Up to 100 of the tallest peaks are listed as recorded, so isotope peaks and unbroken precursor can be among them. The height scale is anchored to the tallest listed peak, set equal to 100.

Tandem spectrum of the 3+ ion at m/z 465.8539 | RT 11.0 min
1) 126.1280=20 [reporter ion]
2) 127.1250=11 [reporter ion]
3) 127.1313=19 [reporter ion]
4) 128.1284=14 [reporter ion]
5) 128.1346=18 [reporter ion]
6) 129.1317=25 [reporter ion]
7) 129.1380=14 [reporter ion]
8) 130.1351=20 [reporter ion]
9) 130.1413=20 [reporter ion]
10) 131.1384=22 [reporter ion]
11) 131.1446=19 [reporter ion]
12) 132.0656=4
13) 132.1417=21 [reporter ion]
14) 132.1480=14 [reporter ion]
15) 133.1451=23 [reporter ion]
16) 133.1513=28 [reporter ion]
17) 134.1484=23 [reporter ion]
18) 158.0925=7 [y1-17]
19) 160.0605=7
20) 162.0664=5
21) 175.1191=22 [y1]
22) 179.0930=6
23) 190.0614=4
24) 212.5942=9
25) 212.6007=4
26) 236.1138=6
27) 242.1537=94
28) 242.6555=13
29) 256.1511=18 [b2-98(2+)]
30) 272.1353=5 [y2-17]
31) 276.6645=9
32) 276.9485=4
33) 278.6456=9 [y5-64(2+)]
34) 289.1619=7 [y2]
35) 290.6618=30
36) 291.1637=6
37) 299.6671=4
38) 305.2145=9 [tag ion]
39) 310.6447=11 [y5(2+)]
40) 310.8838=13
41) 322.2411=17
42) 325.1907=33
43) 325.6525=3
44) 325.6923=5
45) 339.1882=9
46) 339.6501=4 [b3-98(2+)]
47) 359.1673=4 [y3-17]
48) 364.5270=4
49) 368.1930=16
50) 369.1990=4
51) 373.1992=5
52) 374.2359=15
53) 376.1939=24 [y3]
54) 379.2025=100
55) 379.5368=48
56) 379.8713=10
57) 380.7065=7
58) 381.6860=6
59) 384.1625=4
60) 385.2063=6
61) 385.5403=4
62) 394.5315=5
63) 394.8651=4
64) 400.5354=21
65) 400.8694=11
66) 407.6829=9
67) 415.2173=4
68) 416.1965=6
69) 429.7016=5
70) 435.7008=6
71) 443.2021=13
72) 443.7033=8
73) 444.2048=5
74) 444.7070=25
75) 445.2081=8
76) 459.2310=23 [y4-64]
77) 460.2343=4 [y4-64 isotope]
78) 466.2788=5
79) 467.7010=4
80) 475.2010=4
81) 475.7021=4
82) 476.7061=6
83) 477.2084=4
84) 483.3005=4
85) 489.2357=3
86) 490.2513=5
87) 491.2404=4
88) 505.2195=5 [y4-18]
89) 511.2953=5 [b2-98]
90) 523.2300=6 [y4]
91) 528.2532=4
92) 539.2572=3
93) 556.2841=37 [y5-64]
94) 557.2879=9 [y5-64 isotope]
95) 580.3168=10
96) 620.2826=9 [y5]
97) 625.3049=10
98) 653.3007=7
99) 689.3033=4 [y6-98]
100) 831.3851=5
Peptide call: (+304.21)-S(+79.97)HS(+79.97)PM(+15.99)SNR
Est. probability: 90%
Elemental formula: C43[13C]7H85N15[15N]2O23P2S
Precursor error: +1.6 ppm
Share of listed intensity explained: 42%
Cleavages seen: 5 of 7
Observed mass: 1394.540 Da

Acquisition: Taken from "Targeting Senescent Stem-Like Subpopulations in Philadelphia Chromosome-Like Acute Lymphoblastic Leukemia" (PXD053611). The material is from Mus musculus. Experimental condition: run type: fraction series; material: leukemia cells from xenograft; health: CRLF2-rearranged Ph-like B-cell acute lymphoblastic leukemia; treatment: ruxolitinib in vivo; extract: TiO2 phosphopeptide enrichment; mixed channels: ruxolitinib 0, 3, 7, 28, 56 days in two xenograft models; fraction: 7. Proteins were cut into peptides with trypsin. These are HCD spectra acquired on Q Exactive HF.